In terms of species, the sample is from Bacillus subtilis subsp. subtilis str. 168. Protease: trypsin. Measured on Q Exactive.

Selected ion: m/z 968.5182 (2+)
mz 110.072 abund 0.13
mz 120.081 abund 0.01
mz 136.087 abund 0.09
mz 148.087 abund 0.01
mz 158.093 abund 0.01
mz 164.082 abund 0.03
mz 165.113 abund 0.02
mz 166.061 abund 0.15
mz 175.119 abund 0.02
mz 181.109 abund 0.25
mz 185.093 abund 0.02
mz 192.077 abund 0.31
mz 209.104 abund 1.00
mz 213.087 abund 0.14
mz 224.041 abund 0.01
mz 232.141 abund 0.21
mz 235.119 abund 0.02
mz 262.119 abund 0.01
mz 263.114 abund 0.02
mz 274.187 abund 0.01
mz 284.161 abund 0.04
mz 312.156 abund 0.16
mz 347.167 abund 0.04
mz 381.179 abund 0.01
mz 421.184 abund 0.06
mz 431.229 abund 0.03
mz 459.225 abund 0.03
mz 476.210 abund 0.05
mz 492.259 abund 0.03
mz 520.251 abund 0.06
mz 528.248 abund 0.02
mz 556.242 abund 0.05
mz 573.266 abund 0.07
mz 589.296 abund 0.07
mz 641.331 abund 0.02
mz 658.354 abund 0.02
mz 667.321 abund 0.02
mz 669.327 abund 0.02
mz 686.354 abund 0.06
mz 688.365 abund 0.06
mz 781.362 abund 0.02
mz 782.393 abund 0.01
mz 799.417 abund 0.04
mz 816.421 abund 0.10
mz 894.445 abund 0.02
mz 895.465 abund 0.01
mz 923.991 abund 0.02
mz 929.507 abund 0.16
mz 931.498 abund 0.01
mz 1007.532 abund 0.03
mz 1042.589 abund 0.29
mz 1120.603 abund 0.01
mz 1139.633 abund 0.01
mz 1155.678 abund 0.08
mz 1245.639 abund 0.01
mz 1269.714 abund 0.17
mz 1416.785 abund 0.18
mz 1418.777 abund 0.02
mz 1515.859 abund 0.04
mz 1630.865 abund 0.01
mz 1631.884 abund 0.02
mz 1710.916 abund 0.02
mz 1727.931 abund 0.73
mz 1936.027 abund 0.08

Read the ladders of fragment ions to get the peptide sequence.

In neutral form, the 2+ precursor at m/z 968.5182 has a mass of 1935.022 Da.

y series, read from the C-terminus, beginning at water plus a proton (19.018):
y1 175.119: +156.101 = R
y2 232.141: +57.022 = G
y3 347.167: +115.026 = D
y4 476.210: +129.043 = E
y5 589.296: +113.086 = L/I
y6 688.365: +99.069 = V
y7 816.421: +128.056 = Q
y8 929.507: +113.086 = L/I
y9 1042.589: +113.082 = L/I
y10 1155.678: +113.089 = L/I
y11 1269.714: +114.036 = N
y12 1416.785: +147.071 = F
y13 1515.859: +99.074 = V
y15 1727.931: +212.072 = possibly D + P
Delta (MH+ - last y): 208.10 = possibly A + H

b series, N-terminal end first, starting from the mass of a proton (1.007):
b2 209.104: +208.097 = possibly A + H
b4 421.184: +212.080 = possibly D + P
b5 520.251: +99.067 = V
b6 667.321: +147.070 = F
b7 781.362: +114.041 = N
b8 894.445: +113.083 = L/I
b9 1007.532: +113.087 = L/I

Putting the steps together: [208.097 Da][212.080 Da]VFNLLLQVLEDGR. This is not a full sequence. Leu and Ile weigh the same, so both are written L.

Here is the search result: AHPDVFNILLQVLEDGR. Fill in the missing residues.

- AH: calculated 208.096, observed 208.097
- PD: calculated 212.080, observed 212.080
Calculated mass 1935.021 Da; observed 1935.022 Da.

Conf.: very high
Assigned peaks: imm. H at 110.072; imm. F at 120.081; y1-17 at 158.093; y1 at 175.119; a2 at 181.109; int(PD-28) at 185.093; b2 at 209.104; int(PD) at 213.087; y2 at 232.141; int(HP) at 235.119; int(FN) at 262.119; int(PDV) at 312.156; y3 at 347.167; b4 at 421.184; int(PDVF) at 459.225; y4 at 476.210; a5 at 492.259; b5 at 520.251; int(PDVFN) at 573.266; y5 at 589.296; b6 at 667.321; int(PDVFNI) at 686.354; y6 at 688.365; b7 at 781.362; y7 at 816.421; b8 at 894.445; y16-18^2 at 923.991; y8 at 929.507; b9 at 1007.532; y9 at 1042.589; y10 at 1155.678; y11 at 1269.714; y12 at 1416.785; y13 at 1515.859; y15-17 at 1710.916; y15 at 1727.931; p at 1936.027